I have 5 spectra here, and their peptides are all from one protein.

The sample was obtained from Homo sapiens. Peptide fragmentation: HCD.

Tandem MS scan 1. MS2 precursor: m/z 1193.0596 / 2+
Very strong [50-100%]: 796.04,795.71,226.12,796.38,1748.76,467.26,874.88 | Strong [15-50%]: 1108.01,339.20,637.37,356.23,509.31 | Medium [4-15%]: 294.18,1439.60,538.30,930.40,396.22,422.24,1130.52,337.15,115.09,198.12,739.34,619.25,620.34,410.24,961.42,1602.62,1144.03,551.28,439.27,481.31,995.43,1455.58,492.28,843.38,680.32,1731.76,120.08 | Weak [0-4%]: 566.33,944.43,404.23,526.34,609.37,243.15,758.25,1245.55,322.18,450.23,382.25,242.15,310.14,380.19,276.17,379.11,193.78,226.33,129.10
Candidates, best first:
1) VAPQLQPPDHGDWTYEEQFK, probability 99%
Peak assignments: 294.18 = y2 | 422.24 = y3 | 551.28 = y4 | 680.32 = y5 | 843.38 = y6 | 944.43 = y7 | 1130.52 = y8 | 1245.55 = y9 | 1439.60 = y11 | 1748.76 = y14 | 874.88 = y14^2 | 1108.01 = y18^2 | 396.22 = b4 | 509.31 = b5 | 637.37 = b6 | 129.10 = y1-H2O | 276.17 = y2-H2O | 404.23 = y3-H2O | 930.40 = y15-NH3^2 | 492.28 = b5-NH3 | 620.34 = b6-NH3 | 481.31 = a5 | 609.37 = a6 | 310.14 = internal PPD | 339.20 = internal PQL | 410.24 = internal APQL | 467.26 = internal PQLQ | 619.25 = internal PPDHGD | 120.08 = imm. F

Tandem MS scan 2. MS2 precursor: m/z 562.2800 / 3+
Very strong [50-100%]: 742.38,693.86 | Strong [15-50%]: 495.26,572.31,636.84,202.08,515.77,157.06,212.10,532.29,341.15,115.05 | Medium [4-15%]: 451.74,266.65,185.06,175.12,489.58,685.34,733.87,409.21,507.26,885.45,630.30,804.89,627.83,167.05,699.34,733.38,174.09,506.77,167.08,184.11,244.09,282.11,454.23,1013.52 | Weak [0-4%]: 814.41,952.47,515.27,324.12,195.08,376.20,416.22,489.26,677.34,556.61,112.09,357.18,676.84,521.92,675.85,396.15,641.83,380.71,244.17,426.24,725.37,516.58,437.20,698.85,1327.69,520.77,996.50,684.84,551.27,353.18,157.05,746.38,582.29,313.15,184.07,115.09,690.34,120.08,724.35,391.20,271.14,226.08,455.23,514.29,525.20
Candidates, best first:
1) SNPNELQAAIDSNRR, probability 90%
Peak assignments: 175.12 = y1 | 532.29 = y4 | 266.65 = y4^2 | 380.71 = y6^2 | 416.22 = y7^2 | 451.74 = y8^2 | 515.77 = y9^2 | 572.31 = y10^2 | 636.84 = y11^2 | 693.86 = y12^2 | 742.38 = y13^2 | 495.26 = y13^3 | 202.08 = b2 | 514.29 = y4-H2O | 515.27 = y4-NH3 | 630.30 = y5-NH3 | 814.41 = y7-NH3 | 885.45 = y8-NH3 | 1013.52 = y9-NH3 | 506.77 = y9-H2O^2 | 507.26 = y9-NH3^2 | 627.83 = y11-H2O^2 | 685.34 = y12-NH3^2 | 733.38 = y13-H2O^2 | 733.87 = y13-NH3^2 | 184.07 = b2-H2O | 185.06 = b2-NH3 | 282.11 = b3-NH3 | 396.15 = b4-NH3 | 525.20 = b5-NH3 | 174.09 = a2 | 271.14 = a3 | 556.61 = prec-NH3^3 | 184.11 = internal NP-CO | 212.10 = internal NP | 226.08 = internal NE-H2O | 244.09 = internal NE | 341.15 = internal PNE | 357.18 = internal NEL | 454.23 = internal PNEL | 582.29 = internal PNELQ | 112.09 = imm. R-NH3

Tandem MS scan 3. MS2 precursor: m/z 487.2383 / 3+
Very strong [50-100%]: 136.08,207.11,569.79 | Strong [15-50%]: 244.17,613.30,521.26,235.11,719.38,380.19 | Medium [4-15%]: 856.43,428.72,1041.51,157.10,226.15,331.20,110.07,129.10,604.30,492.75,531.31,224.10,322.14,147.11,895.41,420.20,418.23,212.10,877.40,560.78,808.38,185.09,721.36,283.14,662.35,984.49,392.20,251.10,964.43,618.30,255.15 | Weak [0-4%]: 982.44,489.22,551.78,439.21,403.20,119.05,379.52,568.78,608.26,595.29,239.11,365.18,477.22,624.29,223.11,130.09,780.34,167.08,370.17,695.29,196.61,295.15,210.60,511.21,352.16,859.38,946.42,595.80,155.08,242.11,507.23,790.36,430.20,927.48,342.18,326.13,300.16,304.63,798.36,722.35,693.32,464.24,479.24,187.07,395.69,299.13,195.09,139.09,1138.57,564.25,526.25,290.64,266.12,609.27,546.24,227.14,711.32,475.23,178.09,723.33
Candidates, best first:
1) AYSPGGAHGMLSSPK, probability 99%
Peak assignments: 147.11 = y1 | 244.17 = y2 | 331.20 = y3 | 418.23 = y4 | 531.31 = y5 | 662.35 = y6 | 719.38 = y7 | 856.43 = y8 | 428.72 = y8^2 | 927.48 = y9 | 464.24 = y9^2 | 984.49 = y10 | 492.75 = y10^2 | 1041.51 = y11 | 521.26 = y11^2 | 1138.57 = y12 | 569.79 = y12^2 | 380.19 = y12^3 | 613.30 = y13^2 | 235.11 = b2 | 322.14 = b3 | 798.36 = b9 | 129.10 = y1-H2O | 130.09 = y1-NH3 | 226.15 = y2-H2O | 227.14 = y2-NH3 | 157.10 = y3-H2O^2 | 560.78 = y12-H2O^2 | 604.30 = y13-H2O^2 | 780.34 = b9-H2O | 207.11 = a2 | 155.08 = internal PG | 167.08 = internal SP-H2O | 185.09 = internal SP | 195.09 = internal HG | 212.10 = internal PGG | 223.11 = internal YS-CO | 224.10 = internal SPG-H2O | 242.11 = internal SPG | 251.10 = internal YS | 266.12 = internal GAH | 283.14 = internal PGGA | 299.13 = internal SPGG | 326.13 = internal HGM | 420.20 = internal PGGAH | 477.22 = internal PGGAHG | 110.07 = imm. H | 136.08 = imm. Y

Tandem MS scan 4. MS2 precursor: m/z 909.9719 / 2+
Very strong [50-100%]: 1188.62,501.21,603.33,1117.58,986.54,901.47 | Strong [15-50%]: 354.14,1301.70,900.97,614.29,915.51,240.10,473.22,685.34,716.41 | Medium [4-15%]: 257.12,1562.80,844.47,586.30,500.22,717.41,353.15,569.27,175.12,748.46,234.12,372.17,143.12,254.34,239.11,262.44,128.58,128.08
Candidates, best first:
1) QQNFLAMAAQLPMSIR, probability 99%
Peak assignments: 175.12 = y1 | 603.33 = y5 | 716.41 = y6 | 844.47 = y7 | 915.51 = y8 | 986.54 = y9 | 1117.58 = y10 | 1188.62 = y11 | 1301.70 = y12 | 1562.80 = y14 | 257.12 = b2 | 586.30 = y5-NH3 | 239.11 = b2-H2O | 240.10 = b2-NH3 | 353.15 = b3-H2O | 354.14 = b3-NH3 | 500.22 = b4-H2O | 501.21 = b4-NH3 | 614.29 = b5-NH3 | 685.34 = b6-NH3 | 900.97 = prec-H2O^2 | 901.47 = prec-NH3^2

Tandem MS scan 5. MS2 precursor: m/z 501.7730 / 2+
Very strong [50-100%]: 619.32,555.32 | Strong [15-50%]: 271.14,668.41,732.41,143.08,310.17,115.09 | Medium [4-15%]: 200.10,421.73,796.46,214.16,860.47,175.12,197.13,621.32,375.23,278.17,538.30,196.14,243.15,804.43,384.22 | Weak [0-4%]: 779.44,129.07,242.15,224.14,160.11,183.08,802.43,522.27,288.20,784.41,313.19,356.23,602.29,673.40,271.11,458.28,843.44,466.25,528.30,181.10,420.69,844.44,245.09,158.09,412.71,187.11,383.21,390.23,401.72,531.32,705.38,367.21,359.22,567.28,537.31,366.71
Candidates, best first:
1) AAQLPM[+15.9949]SIR, probability 99%
Peak assignments: 175.12 = y1 | 288.20 = y2 | 375.23 = y3 | 522.27 = y4 | 619.32 = y5 | 310.17 = y5^2 | 732.41 = y6 | 366.71 = y6^2 | 860.47 = y7 | 466.25 = y8^2 | 143.08 = b2 | 271.14 = b3 | 384.22 = b4 | 158.09 = y1-NH3 | 555.32 = y5-CH4SO | 602.29 = y5-NH3 | 278.17 = y5-CH4SO^2 | 668.41 = y6-CH4SO | 796.46 = y7-CH4SO | 843.44 = y7-NH3 | 421.73 = y7-H2O^2 | 115.09 = a2 | 243.15 = a3 | 356.23 = a4 | 200.10 = internal AQ | 214.16 = internal QL-CO | 242.15 = internal QL | 245.09 = internal PM[+15.9949] | 313.19 = internal AQL

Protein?
AT-rich interactive domain-containing protein 3A (ARID3A, Q99856).

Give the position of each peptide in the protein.
VAPQLQPPDHGDWTYEEQFK (211-230), SNPNELQAAIDSNRR (333-347), AYSPGGAHGMLSSPK (360-374), QQNFLAMAAQLPMSIR (479-494), AAQLPMSIR (486-494).

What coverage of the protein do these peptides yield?
Covered: 66 of 593 residues = 11%.